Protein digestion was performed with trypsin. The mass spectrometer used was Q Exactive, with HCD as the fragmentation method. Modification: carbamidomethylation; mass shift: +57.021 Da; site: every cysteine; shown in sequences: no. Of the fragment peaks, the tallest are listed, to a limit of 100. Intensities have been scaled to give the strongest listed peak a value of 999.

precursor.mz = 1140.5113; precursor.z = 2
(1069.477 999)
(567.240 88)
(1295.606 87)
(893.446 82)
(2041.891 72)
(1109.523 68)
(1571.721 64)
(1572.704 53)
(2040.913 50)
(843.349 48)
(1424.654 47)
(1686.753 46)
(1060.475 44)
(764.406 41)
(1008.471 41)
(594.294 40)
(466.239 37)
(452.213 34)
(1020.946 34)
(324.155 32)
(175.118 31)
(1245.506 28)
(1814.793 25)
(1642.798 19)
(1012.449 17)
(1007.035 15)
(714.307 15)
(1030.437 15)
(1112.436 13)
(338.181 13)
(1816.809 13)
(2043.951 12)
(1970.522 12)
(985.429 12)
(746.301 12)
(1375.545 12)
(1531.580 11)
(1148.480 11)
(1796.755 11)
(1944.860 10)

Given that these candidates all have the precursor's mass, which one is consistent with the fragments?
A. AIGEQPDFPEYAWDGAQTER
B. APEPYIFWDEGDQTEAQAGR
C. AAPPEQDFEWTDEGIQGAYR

Answer: C

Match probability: 99%
Interpreted peaks: {"y(1)": 175.118, "y(2)": 338.181, "y(4)": 466.239, "y(7)": 764.406, "y(8)": 893.446, "y(9)": 1008.471, "y(10)": 1109.523, "y(11)": 1295.606, "y(12)": 1424.654, "y(13)": 1571.721, "y(17)": 2040.913, "y(17)^2+": 1020.946, "y(18)^2+": 1069.477, "b(6)": 594.294, "b(9)": 985.429, "b(15)": 1686.753, "b(16)": 1814.793, "y(17)-NH3^2+": 1012.449, "y(18)-H2O^2+": 1060.475, "b(16)-H2O": 1796.755, "internal PPE": 324.155, "internal PPEQ": 452.213, "internal PPEQD": 567.240, "internal PPEQDF": 714.307, "internal PEQDFE": 746.301}